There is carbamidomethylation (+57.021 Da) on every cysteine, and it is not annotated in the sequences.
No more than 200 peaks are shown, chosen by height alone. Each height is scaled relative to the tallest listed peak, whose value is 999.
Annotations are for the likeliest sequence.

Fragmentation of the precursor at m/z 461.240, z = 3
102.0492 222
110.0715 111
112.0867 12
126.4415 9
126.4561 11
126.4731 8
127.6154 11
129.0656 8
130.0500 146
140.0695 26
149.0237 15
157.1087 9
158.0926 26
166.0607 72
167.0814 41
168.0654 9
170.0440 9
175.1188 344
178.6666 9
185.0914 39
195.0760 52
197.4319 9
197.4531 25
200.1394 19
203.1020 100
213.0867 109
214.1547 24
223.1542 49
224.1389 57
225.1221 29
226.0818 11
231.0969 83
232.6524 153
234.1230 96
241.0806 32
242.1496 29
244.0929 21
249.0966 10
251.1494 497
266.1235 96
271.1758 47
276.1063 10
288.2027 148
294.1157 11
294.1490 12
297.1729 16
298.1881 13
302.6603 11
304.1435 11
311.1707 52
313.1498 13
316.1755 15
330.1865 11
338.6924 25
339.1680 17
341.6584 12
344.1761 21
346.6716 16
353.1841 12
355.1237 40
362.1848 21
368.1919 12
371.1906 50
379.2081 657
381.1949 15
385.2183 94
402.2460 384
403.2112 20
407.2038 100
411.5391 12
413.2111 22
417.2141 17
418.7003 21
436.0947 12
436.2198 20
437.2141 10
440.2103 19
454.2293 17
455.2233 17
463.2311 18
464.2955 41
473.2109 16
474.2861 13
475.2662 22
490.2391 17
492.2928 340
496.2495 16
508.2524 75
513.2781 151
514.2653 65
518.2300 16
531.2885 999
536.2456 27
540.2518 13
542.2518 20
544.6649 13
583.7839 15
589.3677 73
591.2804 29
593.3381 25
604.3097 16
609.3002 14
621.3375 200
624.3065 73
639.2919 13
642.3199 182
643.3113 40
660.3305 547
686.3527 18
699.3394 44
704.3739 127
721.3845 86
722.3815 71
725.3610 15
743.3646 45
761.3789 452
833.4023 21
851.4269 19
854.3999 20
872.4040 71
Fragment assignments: 531.2885: y4+, 379.2081: b3+, 660.3305: y5+, 251.1494: b2+, 761.3789: y6+, 402.2460: y3+, 175.1188: y1+, 492.2928: b4+, 621.3375: b5+, 642.3199: y5-H2O+, 513.2781: y4-H2O+, 288.2027: y2+, 704.3739: b6-H2O+, 110.0715: H immonium, 213.0867: internal ET-H2O, 203.1020: internal ET-CO, 266.1235: internal HQ, 385.2183: y3-NH3+, 231.0969: internal ET, 508.2524: internal HQLE, 872.4040: y7-H2O+, 514.2653: y4-NH3+, 311.1707: b5++, 371.1906: internal QLE, 223.1542: a2+, 271.1758: y2-NH3+, 743.3646: y6-H2O+, 464.2955: a4+, 242.1496: internal QL, 158.0926: y1-NH3+, 593.3381: a5+, 214.1547: internal QL-CO, 475.2662: b4-NH3+, 362.1848: b3-NH3+, 244.0929: internal EN, 851.4269: b7+, 417.2141: b7-H2O++, 381.1949: y6++, 474.2861: b4-H2O+, 112.0867: R-NH3 immonium, 353.1841: b6-NH3++, 302.6603: b5-NH3++, 226.0818: internal EN-H2O, 157.1087: y1-H2O+
Call: LHQLETEENIR (prob. 99%)
Chemical formula: C58H96N18O21
Calculated monoisotopic mass: 1380.6997 Da
Intensity explained: 73%
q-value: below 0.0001
Residues the ladder does not order: L1-H2

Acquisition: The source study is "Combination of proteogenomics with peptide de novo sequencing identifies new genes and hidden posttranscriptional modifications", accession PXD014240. The sample was prepared from Sordaria macrospora. The sample: strain: R19027 (wild type); genotype: wild type; genome: PRJNA391581; material: mycelium; time: 7 days; medium: BMM liquid medium; method: trypsin digestion, pH 8. Proteolysis: trypsin.